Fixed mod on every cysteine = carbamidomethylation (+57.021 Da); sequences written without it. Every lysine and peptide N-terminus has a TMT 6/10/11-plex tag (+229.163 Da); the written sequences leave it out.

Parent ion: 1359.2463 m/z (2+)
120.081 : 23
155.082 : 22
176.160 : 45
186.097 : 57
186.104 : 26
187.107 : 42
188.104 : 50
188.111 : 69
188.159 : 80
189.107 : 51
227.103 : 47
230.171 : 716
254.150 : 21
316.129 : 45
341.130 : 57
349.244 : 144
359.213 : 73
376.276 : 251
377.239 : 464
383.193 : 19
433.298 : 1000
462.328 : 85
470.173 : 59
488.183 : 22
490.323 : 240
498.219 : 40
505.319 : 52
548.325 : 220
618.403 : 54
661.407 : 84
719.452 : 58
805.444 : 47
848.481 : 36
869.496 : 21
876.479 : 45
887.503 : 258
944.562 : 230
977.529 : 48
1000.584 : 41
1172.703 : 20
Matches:
1) FLPW[+31.9898]ATPGVEDSVLPQTLEK	fairly confident
Chemical formula: C120[13C]8H199N25[15N]2O37
Calculated monoisotopic mass: 2716.4729 Da
Matched intensity: 51%
Bond coverage: 10 of 19
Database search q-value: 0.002
From protein: Striated muscle-specific serine/threonine-protein kinase (Speg, Q62407)
Protein positions: 645-664
Organism: Mus musculus
Observed mass: 2716.478 Da
Fragment ions:
120.081 Imm-F
230.171 tag ion
254.150 internal PGV
349.244 a1
376.276 y1
377.239 b1
383.193 internal PGVE
462.328 a2
490.323 b2
498.219 internal PGVED
505.319 y2
618.403 y3
719.452 y4
805.444 b4
876.479 b5
944.562 y6
977.529 b6

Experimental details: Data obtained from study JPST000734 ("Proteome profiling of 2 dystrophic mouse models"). Species of origin: Mus musculus. Muscle cryosections lysed in SDS, filter-aided digestion with trypsin, TMT10plex labelling, IPG-IEF pH 3.7-4.9 peptide fractionation; nanoLC C18 with DMSO/formic acid gradient, Q Exactive data-dependent top-5 HCD. Sample conditions: strain: C57BL/6 background; material: tibialis anterior muscle; health: mixed: healthy and Duchenne muscular dystrophy models; time: 16 weeks of age; multiplexed genotypes: wild type, mdx, mdx52 (3 mice each); fraction: IEF fraction 30. Digestion: trypsin. Setup: Q Exactive, HCD.